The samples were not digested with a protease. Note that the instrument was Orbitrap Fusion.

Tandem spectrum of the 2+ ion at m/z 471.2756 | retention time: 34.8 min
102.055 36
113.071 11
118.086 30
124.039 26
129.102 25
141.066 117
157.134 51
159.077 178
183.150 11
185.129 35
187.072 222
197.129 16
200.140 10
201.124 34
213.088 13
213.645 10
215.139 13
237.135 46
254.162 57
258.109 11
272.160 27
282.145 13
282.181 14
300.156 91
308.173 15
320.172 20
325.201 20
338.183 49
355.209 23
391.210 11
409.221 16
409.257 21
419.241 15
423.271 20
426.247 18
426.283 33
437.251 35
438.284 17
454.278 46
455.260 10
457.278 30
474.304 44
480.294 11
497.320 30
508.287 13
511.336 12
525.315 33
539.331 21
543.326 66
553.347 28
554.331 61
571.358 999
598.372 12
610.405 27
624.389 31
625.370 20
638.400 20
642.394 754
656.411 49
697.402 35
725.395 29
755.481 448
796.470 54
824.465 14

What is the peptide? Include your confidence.
GEIAPRTVV
Confidence: almost certain

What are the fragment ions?
102.055	immonium E
118.086	y1
157.134	internal IA-CO
159.077	a2
185.129	internal IA
187.072	b2
201.124	internal TV
254.162	internal PR
272.160	a3
282.145	b3-H2O
282.181	internal IAP
300.156	b3
325.201	internal APR
355.209	internal PRT
426.247	internal APRT
438.284	internal IAPR
454.278	internal PRTV
457.278	y4-NH3
474.304	y4
553.347	y5-H2O
554.331	y5-NH3
571.358	y5
624.389	y6-H2O
625.370	y6-NH3
642.394	y6
697.402	a7
725.395	b7
755.481	y7
796.470	a8
824.465	b8

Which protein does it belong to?
Aminoacyl tRNA synthase complex-interacting multifunctional protein 1 (AIMP1, Q12904), residues 182 to 190.

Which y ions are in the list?
y1, y4, y5, y6 and y7.

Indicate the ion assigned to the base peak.
Identity of m/z 571.358: y5 - the last 5 residues (PRTVV), charge 1+.

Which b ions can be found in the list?
b2, b3, b7 and b8.